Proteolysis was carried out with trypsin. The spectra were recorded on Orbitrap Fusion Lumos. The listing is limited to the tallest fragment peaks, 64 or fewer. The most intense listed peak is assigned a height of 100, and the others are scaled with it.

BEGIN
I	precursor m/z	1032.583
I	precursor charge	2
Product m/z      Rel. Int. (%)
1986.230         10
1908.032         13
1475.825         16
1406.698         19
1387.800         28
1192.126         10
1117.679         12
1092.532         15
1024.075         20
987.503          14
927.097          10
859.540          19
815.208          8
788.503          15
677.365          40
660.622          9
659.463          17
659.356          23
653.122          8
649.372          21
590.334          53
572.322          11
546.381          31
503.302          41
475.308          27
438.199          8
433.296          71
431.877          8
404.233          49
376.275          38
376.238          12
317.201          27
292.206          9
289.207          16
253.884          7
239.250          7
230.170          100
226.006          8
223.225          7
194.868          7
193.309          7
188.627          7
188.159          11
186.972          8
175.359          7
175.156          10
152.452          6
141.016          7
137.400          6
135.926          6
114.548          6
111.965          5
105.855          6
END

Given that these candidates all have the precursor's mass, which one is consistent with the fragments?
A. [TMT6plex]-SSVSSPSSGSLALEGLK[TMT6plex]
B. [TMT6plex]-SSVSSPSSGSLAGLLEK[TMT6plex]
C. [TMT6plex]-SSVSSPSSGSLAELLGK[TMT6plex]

[TMT6plex]-SSVSSPSSGSLAELLGK[TMT6plex], labeled C.

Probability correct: 99%
Fragment matches: 376.275 (y1), 433.296 (y2), 546.381 (y3), 659.463 (y4), 788.503 (y5), 859.540 (y6), 1387.800 (y12), 317.201 (b1), 404.233 (b2), 503.302 (b3), 590.334 (b4), 677.365 (b5), 1092.532 (b10), 572.322 (b4-H2O), 659.356 (b5-H2O), 289.207 (a1), 376.238 (a2), 475.308 (a3), 649.372 (a5), 1024.075 (precursor-NH3(2+)), 230.170 (tag ion)